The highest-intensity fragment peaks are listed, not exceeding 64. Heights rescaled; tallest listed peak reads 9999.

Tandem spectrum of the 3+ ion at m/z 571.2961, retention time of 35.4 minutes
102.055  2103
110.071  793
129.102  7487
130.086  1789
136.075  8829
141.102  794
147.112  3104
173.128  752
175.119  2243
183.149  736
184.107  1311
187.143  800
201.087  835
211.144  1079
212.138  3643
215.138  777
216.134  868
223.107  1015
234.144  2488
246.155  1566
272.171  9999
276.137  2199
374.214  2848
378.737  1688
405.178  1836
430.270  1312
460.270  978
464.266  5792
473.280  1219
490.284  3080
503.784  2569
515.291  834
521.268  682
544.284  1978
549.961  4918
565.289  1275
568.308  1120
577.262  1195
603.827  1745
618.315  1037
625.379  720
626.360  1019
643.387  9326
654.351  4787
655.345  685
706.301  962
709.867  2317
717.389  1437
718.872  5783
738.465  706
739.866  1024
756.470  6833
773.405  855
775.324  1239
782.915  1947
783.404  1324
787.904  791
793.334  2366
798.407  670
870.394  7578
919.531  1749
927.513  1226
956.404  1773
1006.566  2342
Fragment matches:
m/z 147.11: y1
m/z 234.14: y2
m/z 430.27: y4
m/z 643.39: y6
m/z 756.47: y7
m/z 378.74: y7++
m/z 919.53: y8
m/z 460.27: y8++
m/z 1006.57: y9
m/z 503.78: y9++
m/z 568.31: y10++
m/z 603.83: y11++
m/z 654.35: y12++
m/z 718.87: y13++
m/z 782.92: y14++
m/z 276.14: b2
m/z 405.18: b3
m/z 577.26: b5
m/z 706.30: b6
m/z 793.33: b7
m/z 956.40: b8
m/z 739.87: b13++
m/z 129.10: y1-H2O
m/z 130.09: y1-NH3
m/z 216.13: y2-H2O
m/z 625.38: y6-H2O
m/z 626.36: y6-NH3
m/z 738.47: y7-H2O
m/z 709.87: y13-H2O++
m/z 212.14: b2-CH4SO
m/z 775.32: b7-H2O
m/z 549.96: prec-CH4SO+++
m/z 565.29: prec-H2O+++
m/z 201.09: int(AE)
m/z 102.06: imm. E
m/z 136.08: imm. Y
Candidate sequences:
1) M[Oxidation]KETAESYLGRPVSK (99%)
PTMs: oxidation on M1 | Chemical formula: C73H122N20O25S | Calculated monoisotopic mass: 1710.8611 Da | Mass error: +3.2 ppm | Explained intensity: 64% | Source protein: Uncharacterized protein (AXG93_1962s1700, A0A176WF98) | Location: 187-201 | Neutral mass: 1710.866 Da

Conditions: Sample species: Marchantia polymorpha. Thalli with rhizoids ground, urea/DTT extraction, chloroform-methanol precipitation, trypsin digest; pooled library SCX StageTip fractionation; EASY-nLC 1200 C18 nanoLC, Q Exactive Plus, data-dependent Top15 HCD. Sample conditions: run type: fraction series; material: thallus with rhizoids; pooled conditions: Tak-1, Tak-2, Mpfer-1, Mpmri-1; extract: strong cation exchange fractionation; fraction: SCX fraction 8. For digestion, trypsin was used. Measured on Q Exactive Plus (HCD).